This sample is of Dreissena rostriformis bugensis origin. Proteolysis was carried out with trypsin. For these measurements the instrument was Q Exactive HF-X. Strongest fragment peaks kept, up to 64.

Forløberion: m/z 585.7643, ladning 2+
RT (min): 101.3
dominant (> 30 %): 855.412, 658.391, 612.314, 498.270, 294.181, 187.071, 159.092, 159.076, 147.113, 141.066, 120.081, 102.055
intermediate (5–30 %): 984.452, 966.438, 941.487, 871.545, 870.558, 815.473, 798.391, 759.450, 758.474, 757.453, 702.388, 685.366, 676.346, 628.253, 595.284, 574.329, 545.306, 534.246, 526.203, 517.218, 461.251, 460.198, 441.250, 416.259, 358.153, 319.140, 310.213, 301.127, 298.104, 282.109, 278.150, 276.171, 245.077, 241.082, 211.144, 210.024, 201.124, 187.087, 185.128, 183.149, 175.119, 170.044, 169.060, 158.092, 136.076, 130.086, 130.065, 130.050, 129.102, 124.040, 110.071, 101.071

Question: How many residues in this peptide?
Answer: Residues: 10.

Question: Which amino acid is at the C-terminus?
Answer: Lysine, written K.

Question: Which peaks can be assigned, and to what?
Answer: 147.113 = y1 +K, 294.181 = y2 +F, 441.250 = y3 +F, 498.270 = y4 +G, 612.314 = y5 +N, 798.391 = y6 +W, 855.412 = y7 +G, 984.452 = y8 +E, 187.071 = b2 +GE, 129.102 = y1-H2O, 130.086 = y1-NH3, 276.171 = y2-H2O, 595.284 = y5-NH3, 966.438 = y8-H2O, 169.060 = b2-H2O, 298.104 = b3-H2O, 159.076 = a2, 301.127 = int(WN), 319.140 = int(NGF), 358.153 = int(GWN), 102.055 = imm E, 120.081 = imm F, 159.092 = imm W

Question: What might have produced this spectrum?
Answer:
- GEEGWNGFFK | confident, 99%
Probable co-eluting peptide: KIEAAEDIALQLAQSR (3+), giving 175.119 = y1, 574.329 = y5, 702.388 = y6, 815.473 = y7, 941.487 = b9